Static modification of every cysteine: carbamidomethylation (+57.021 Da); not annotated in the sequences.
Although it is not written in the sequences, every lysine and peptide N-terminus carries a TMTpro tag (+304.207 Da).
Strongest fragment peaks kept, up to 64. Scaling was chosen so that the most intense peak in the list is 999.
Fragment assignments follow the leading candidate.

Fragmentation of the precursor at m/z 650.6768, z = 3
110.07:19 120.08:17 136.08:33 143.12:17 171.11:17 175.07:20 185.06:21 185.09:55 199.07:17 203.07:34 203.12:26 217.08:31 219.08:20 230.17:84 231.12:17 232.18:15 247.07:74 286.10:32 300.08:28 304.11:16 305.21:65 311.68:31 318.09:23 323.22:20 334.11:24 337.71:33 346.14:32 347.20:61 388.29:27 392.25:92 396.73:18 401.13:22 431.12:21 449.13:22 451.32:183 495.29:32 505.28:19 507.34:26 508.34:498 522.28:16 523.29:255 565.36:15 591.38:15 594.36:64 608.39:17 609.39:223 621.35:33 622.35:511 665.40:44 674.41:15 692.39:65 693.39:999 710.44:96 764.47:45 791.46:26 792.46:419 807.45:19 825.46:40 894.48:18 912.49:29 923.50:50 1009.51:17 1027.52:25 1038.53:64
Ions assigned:
m/z 451.32: y1 +K
m/z 508.34: y2 +G
m/z 609.39: y3 +T
m/z 710.44: y4 +T
m/z 825.46: y5 +D
m/z 912.49: y6 +S
m/z 1027.52: y7 +D
m/z 392.25: b1 +S
m/z 523.29: b2 +M
m/z 622.35: b3 +V
m/z 693.39: b4 +A
m/z 792.46: b5 +V
m/z 923.50: b6 +M
m/z 1038.53: b7 +D
m/z 591.38: y3-H2O
m/z 807.45: y5-H2O
m/z 894.48: y6-H2O
m/z 1009.51: y7-H2O
m/z 505.28: b2-H2O
m/z 495.29: a2
m/z 594.36: a3
m/z 665.40: a4
m/z 764.47: a5
m/z 143.12: int. VA-CO
m/z 171.11: int. VA
m/z 175.07: int. DS-CO
m/z 185.06: int. DS-H2O
m/z 199.07: int. DT-H2O
m/z 203.07: int. DS
m/z 203.12: int. MV-CO
m/z 217.08: int. DT
m/z 219.08: int. MD-CO
m/z 231.12: int. MV
m/z 247.07: int. MD
m/z 286.10: int. SDT-H2O
m/z 300.08: int. DSD-H2O
m/z 304.11: int. SDT
m/z 318.09: int. DSD
m/z 334.11: int. MDS
m/z 346.14: int. VMD
m/z 449.13: int. MDSD
m/z 305.21: whole tag
Possible sequences: {"SMVAVMDSDTTGK": "99%"}
PTMs: only the fixed ones | Elemental formula: C69[13C]14H142N16[15N]4O28S2 | Monoisotopic mass: 1949.0095 Da | Backbone bonds with an ion: 12 of 12 | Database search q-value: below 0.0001 | Organism: Mus musculus | Measured neutral mass: 1949.009 Da

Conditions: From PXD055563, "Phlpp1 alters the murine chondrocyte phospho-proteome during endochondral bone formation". Sample origin: Mus musculus. Conditions of this sample: material: chondrocytes; extract: total protein (unenriched); fraction: 05. Proteolysis: trypsin. Mass spectrometer used: Orbitrap Fusion Lumos.